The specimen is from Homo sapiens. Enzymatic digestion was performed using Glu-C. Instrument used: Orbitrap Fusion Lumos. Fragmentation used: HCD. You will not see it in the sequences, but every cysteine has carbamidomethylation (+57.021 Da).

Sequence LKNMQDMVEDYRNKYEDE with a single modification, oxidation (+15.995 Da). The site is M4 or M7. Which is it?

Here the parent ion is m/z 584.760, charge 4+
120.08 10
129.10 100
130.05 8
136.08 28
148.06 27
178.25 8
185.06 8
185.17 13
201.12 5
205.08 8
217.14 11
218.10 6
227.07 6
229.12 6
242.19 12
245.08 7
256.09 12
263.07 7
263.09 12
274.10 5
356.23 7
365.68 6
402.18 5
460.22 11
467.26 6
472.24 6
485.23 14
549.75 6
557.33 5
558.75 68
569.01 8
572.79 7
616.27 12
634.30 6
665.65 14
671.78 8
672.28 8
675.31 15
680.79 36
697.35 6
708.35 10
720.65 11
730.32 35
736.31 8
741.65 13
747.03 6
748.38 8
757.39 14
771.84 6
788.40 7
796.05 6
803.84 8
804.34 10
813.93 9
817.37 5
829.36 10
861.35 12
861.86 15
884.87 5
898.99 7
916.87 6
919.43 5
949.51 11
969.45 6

Position of the modification: M7. Written out: LKNMQDM(+15.99)VEDYRNKYEDE. The observation of b6^2 at 365.68, y12^2 at 803.84 and y13^2 at 861.35 is consistent with M7 and inconsistent with M4.

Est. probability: 98%
What each peak is: 558.75 -> y8^2, 680.79 -> y10^2, 730.32 -> y11^2, 136.08 -> Y immonium, 148.06 -> y1, 861.86 -> y13^2 iso1, 741.65 -> y17^3, 242.19 -> b2, 616.27 -> y9^2, 263.09 -> y2, 861.35 -> y13^2, 804.34 -> y12^2 iso1, 829.36 -> y13-64^2, 672.28 -> y10-18^2 iso1, 803.84 -> y12^2, 130.05 -> y1-18, 671.78 -> y10-18^2, 263.07 -> internal DM(+15.99), 245.08 -> y2-18, 356.23 -> b3, 916.87 -> y14-17^2, 365.68 -> b6^2, 229.12 -> internal VE, 549.75 -> y8-18^2, 771.84 -> y12-64^2, 201.12 -> internal VE-28